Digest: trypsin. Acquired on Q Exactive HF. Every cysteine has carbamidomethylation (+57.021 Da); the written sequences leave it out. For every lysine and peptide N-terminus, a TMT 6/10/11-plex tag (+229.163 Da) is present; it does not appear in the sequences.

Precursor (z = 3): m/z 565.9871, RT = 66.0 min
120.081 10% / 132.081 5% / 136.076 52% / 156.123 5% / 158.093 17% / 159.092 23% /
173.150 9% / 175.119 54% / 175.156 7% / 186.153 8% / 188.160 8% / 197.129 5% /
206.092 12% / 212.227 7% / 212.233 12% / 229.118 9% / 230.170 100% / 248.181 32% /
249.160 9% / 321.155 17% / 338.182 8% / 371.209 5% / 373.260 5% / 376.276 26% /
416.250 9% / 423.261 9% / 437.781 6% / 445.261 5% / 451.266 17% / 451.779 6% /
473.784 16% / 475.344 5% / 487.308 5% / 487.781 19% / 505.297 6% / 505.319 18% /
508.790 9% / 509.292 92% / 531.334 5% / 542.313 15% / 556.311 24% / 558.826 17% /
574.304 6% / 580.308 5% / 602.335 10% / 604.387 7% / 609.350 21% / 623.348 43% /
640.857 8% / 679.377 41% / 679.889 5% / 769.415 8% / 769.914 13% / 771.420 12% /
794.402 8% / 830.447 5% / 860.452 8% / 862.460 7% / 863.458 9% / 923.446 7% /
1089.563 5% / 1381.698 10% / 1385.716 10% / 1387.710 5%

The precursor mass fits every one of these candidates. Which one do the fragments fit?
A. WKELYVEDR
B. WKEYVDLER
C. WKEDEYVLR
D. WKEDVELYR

Option D.

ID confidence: near certain
Peak identities: {"136.076": "immonium Y", "158.093": "y1-NH3", "159.092": "immonium W", "175.119": "y1", "229.118": "int(VE)", "230.170": "whole tag", "321.155": "y2-NH3", "338.182": "y2", "416.250": "b1", "451.266": "y3", "451.779": "b3++", "487.308": "int(KE)", "509.292": "b4++", "558.826": "b5++", "580.308": "y4", "602.335": "int(KED)", "623.348": "b6++", "640.857": "y8++", "679.377": "y5", "679.889": "b7++", "794.402": "y6", "923.446": "y7"}